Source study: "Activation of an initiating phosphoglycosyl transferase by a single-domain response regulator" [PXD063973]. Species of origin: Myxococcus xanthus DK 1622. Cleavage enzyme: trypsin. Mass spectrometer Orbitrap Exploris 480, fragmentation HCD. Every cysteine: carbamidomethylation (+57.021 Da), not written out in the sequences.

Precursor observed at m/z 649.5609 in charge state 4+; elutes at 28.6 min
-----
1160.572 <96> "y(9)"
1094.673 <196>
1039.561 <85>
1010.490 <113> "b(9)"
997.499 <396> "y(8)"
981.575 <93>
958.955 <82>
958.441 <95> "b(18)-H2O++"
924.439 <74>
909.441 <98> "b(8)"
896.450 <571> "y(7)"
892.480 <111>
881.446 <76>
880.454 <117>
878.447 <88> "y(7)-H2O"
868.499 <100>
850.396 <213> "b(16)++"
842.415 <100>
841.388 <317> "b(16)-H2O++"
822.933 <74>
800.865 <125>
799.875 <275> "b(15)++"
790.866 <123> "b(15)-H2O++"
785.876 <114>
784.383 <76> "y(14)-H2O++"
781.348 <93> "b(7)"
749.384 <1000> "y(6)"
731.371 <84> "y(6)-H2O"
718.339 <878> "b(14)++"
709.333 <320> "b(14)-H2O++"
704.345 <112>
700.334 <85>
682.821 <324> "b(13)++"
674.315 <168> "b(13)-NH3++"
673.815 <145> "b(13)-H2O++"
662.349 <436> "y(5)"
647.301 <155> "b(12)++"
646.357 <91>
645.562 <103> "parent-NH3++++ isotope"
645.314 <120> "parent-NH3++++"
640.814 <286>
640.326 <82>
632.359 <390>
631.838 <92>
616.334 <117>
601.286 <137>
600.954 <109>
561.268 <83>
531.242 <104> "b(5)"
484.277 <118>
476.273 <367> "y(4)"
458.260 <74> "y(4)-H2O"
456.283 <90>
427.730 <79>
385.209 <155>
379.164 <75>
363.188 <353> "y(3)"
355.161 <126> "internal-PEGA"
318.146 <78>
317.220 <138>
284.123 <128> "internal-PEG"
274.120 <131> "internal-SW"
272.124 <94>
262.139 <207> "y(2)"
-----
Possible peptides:
  KGTEDYSKTPEGAAYTFSWLTDK	0.99
Monoisotopic mass: 2594.2177 Da; Share of listed intensity explained: 67%; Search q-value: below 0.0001